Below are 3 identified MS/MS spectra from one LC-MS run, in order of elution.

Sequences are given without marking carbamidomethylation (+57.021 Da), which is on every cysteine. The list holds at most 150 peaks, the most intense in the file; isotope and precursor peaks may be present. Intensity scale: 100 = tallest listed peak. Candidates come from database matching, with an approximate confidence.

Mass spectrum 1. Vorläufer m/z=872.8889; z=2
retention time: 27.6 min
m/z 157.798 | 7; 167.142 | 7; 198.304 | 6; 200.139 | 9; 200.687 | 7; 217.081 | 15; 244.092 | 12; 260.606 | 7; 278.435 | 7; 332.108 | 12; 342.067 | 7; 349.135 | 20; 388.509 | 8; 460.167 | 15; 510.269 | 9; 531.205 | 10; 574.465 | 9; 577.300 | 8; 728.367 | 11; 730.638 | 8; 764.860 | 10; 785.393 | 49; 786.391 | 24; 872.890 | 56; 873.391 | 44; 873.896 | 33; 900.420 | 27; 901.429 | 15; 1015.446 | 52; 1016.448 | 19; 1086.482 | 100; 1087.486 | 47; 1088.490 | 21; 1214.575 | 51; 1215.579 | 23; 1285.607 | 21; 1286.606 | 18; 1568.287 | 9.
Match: TDDQAKADDGFATAYR (99%)
Error: -3.9 ppm
Peak annotations: internal-AK 200.139 | b2 217.081 | internal-DQ 244.092 | b3 332.108 | b4 460.167 | y4 510.269 | b5 531.205 | y6 728.367 | y14²⁺ 764.860 | y7 785.393 | y7 M+1 786.391 | precursor²⁺ 872.890 | precursor²⁺ M+1 873.391 | precursor²⁺ M+2 873.896 | y8 900.420 | y8 M+1 901.429 | y9 1015.446 | y9 M+1 1016.448 | y10 1086.482 | y10 M+1 1087.486 | y10 M+2 1088.490 | y11 1214.575 | y11 M+1 1215.579 | y12 1285.607 | y12 M+1 1286.606

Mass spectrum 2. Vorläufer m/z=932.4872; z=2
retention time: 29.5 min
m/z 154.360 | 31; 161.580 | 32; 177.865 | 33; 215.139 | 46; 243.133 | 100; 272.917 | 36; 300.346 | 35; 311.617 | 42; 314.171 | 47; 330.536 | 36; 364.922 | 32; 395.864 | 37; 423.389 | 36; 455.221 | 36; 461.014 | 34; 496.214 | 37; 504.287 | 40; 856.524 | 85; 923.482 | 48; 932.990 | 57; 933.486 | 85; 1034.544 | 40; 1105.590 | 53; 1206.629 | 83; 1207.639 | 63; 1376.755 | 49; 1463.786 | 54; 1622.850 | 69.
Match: IEASSGLTAEEIEKMKK (90%)
Error: -3.3 ppm
Peak annotations: a2 215.139 | b2 243.133 | b3 314.171 | precursor-H2O²⁺ 923.482 | y8 1034.544 | y9 1105.590 | y10 1206.629 | y10 M+1 1207.639 | y12 1376.755 | y13 1463.786

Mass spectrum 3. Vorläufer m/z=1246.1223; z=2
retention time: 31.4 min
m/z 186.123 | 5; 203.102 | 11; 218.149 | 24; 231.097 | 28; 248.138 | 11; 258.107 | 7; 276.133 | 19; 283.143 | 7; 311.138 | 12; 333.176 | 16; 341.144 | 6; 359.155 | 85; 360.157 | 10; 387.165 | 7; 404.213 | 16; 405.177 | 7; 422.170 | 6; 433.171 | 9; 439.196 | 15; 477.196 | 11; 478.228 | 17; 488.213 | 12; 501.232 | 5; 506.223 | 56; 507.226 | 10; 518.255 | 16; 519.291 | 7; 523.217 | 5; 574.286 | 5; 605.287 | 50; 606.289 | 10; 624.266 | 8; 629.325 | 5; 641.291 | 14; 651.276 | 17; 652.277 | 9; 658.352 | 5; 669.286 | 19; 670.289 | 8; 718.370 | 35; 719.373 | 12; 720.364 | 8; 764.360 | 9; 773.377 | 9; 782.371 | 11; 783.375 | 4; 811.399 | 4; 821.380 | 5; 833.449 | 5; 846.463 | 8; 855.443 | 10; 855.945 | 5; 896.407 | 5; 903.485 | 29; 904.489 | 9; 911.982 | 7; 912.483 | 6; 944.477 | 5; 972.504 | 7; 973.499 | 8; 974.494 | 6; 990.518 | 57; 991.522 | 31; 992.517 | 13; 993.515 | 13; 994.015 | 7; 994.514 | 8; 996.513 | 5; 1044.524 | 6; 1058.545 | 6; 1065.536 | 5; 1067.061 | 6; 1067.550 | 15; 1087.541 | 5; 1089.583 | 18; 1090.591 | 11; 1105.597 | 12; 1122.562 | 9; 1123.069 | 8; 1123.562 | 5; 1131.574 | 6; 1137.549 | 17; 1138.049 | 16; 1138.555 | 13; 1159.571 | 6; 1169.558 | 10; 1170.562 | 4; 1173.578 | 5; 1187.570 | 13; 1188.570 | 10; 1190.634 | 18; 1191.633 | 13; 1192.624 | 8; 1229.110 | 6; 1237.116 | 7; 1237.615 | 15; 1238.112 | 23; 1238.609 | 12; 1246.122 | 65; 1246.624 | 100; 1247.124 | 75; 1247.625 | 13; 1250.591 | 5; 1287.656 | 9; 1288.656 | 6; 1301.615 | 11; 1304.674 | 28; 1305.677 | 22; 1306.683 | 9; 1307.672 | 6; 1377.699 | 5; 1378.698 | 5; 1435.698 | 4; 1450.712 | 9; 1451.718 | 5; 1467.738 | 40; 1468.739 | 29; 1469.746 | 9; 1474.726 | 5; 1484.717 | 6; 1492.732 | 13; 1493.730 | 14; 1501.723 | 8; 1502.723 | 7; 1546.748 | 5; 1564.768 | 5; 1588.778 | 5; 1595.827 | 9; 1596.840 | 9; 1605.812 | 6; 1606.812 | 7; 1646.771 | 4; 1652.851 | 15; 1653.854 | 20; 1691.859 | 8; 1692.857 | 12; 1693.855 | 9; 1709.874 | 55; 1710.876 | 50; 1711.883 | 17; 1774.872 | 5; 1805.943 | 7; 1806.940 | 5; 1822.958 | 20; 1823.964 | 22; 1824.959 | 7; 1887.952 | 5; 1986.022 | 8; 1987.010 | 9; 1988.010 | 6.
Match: TEQFYLGGKYNTVSGKLSNADAK (99%)
Error: -3.6 ppm
Peak annotations: internal-GK 186.123 | a2 203.102 | y2 218.149 | b2 231.097 | internal-QF-CO 248.138 | internal-EQ 258.107 | internal-QF 276.133 | internal-FY-CO 283.143 | internal-FY 311.138 | y3 333.176 | b3-H2O 341.144 | b3 359.155 | b3 M+1 360.157 | internal-EQF-H2O 387.165 | y4 404.213 | internal-EQF 405.177 | internal-QFY 439.196 | a4 478.228 | b4-H2O 488.213 | y5-NH3 501.232 | b4 506.223 | b4 M+1 507.226 | y5 518.255 | y6 605.287 | y6 M+1 606.289 | a5 641.291 | b5-H2O 651.276 | b5-H2O M+1 652.277 | b5 669.286 | b5 M+1 670.289 | y7 718.370 | y7 M+1 719.373 | b6-H2O 764.360 | b6 782.371 | b6 M+1 783.375 | b7-H2O 821.380 | y8 846.463 | y17²⁺ 855.443 | y17²⁺ M+1 855.945 | b8 896.407 | y9 903.485 | y9 M+1 904.489 | y18²⁺ 911.982 | y18²⁺ M+1 912.483 | y10-H2O 972.504 | y10-NH3 973.499 | y10-NH3 M+1 974.494 | y10 990.518 | y10 M+1 991.522 | y10 M+2 992.517 | y19²⁺ 993.515 | y19²⁺ M+1 994.015 | y19²⁺ M+2 994.514 | b19²⁺ 1044.524 | y11 1089.583 | y11 M+1 1090.591 | y21-NH3²⁺ 1122.562 | y21-NH3²⁺ M+1 1123.069 | y21-NH3²⁺ M+2 1123.562 | b21²⁺ 1137.549 | b21²⁺ M+1 1138.049 | b21²⁺ M+2 1138.555 | a10 1159.571 | b10-H2O 1169.558 | b10-H2O M+1 1170.562 | b10 1187.570 | b10 M+1 1188.570 | y12 1190.634 | y12 M+1 1191.633 | precursor-H2O²⁺ 1237.116 | precursor-NH3²⁺ 1237.615 | precursor-NH3²⁺ M+1 1238.112 | precursor-NH3²⁺ M+2 1238.609 | precursor²⁺ 1246.122 | precursor²⁺ M+1 1246.624 | precursor²⁺ M+2 1247.124 | precursor²⁺ M+3 1247.625 | y13-NH3 1287.656 | y13-NH3 M+1 1288.656 | b11 1301.615 | y13 1304.674 | y13 M+1 1305.677 | y13 M+2 1306.683 | y14-NH3 1450.712 | y14-NH3 M+1 1451.718 | y14 1467.738 | y14 M+1 1468.739 | y14 M+2 1469.746 | b13 1501.723 | b13 M+1 1502.723 | y15 1595.827 | y15 M+1 1596.840 | y16 1652.851 | y16 M+1 1653.854 | y17-H2O 1691.859 | y17-NH3 1692.857 | y17-NH3 M+1 1693.855 | y17 1709.874 | y17 M+1 1710.876 | y17 M+2 1711.883 | y18-NH3 1805.943 | y18-NH3 M+1 1806.940 | y18 1822.958 | y18 M+1 1823.964 | y18 M+2 1824.959 | y19 1986.022 | y19 M+1 1987.010 | y19 M+2 1988.010

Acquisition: Species sampled: Flavobacterium johnsoniae UW101. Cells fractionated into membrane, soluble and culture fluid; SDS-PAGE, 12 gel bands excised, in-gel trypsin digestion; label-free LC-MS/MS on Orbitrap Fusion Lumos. Conditions of this sample: strain: UW101; extract: SDS-PAGE gel bands, trypsin digest. enzyme=trypsin. The instrument used was Orbitrap Fusion Lumos.